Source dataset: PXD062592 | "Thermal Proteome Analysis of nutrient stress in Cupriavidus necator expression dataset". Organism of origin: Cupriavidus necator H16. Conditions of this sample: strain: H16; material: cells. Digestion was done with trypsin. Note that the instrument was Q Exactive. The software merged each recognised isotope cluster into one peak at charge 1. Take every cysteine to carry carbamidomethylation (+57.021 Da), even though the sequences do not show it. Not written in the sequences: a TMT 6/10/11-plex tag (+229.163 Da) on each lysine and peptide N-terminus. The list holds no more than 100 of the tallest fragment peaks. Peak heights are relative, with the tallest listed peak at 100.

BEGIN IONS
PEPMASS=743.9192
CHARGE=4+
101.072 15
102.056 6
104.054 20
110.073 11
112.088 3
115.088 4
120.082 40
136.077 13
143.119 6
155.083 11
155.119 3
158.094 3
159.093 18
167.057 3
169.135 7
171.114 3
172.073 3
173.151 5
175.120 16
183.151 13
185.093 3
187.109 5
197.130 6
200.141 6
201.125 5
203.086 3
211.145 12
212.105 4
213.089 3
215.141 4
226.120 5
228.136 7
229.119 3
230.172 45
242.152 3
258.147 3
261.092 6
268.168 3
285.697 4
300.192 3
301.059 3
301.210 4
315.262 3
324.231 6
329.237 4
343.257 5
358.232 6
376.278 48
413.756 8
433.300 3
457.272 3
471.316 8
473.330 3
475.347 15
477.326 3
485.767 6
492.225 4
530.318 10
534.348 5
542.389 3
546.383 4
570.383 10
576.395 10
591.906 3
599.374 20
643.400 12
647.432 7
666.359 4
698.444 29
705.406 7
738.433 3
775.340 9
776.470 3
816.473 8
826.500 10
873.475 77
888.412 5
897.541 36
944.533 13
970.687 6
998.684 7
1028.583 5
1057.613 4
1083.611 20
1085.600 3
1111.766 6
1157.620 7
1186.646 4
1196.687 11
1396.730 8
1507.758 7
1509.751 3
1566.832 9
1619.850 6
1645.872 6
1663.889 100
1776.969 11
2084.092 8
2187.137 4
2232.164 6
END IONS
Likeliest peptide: QIVGDMPLLIPGIGAQGGDIEATVK, carrying a sodium ion in place of a proton (+21.982 Da) at an undetermined site
Probability correct: 0.90
Next best: none in contention
From protein: Orotidine 5'-phosphate decarboxylase (pyrF, Q0K6Y9)
Protein positions: 200-224
Organism: Cupriavidus necator
Measured neutral mass: 2971.648 Da
Labelled peaks:
y15 1663.889
b6 873.475
y1 376.278
cleaved tag 230.172
imm M 104.054
b8 1083.611
imm Q 101.072
y2 475.347
y16 1776.969
b9 1196.687
y3 576.395
b3 570.383
y14 1566.832
y12 1396.730
b19 2084.092
b2 471.316
y4 647.432
internal GIG 228.136
internal PLL 324.231
y15-H2O 1645.872
b1 358.232
imm E 102.056
y5 776.470
internal IPG 268.168
internal IGA 242.152
a3 542.389